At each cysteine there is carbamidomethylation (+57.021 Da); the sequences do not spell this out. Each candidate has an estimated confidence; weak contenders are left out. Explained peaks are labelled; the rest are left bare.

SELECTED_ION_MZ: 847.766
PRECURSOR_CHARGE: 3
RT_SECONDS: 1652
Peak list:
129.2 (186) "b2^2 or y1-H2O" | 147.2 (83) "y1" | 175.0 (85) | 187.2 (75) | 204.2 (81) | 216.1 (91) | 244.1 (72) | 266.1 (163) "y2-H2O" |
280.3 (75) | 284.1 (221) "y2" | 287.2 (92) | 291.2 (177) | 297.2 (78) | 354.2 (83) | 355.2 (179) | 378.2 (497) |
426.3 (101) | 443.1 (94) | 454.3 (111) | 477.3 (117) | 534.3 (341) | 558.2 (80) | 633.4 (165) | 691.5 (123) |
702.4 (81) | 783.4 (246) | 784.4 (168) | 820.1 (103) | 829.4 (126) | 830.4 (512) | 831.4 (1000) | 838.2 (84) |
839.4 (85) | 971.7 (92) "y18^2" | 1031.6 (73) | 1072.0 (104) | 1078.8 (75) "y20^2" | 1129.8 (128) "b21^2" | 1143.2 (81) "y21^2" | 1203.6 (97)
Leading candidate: KKEDVSESVGASGQRPVFCPVHK
Certainty: 0.90
PTMs: only the fixed ones
Chemical formula: C109H177N33O35S
Bond coverage: 5 of 22
Protein's organism: Homo sapiens
Order not shown by the fragments: D4-V5, S6-V21

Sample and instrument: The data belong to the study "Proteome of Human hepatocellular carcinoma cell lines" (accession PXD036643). The sample analysed here came from Homo sapiens. Recorded for this sample: run type: fraction series; strain: HCCLM3; material: cultured cells; health: hepatocellular carcinoma; medium: DMEM with 10% fetal bovine serum; extract: whole-cell lysate tryptic peptides, high-pH reversed-phase fractionated; fraction: 4. Digest: trypsin. Fragment spectra were generated by HCD and measured on Q Exactive HF. Fragment masses are of low resolution, good to about 0.5 m/z.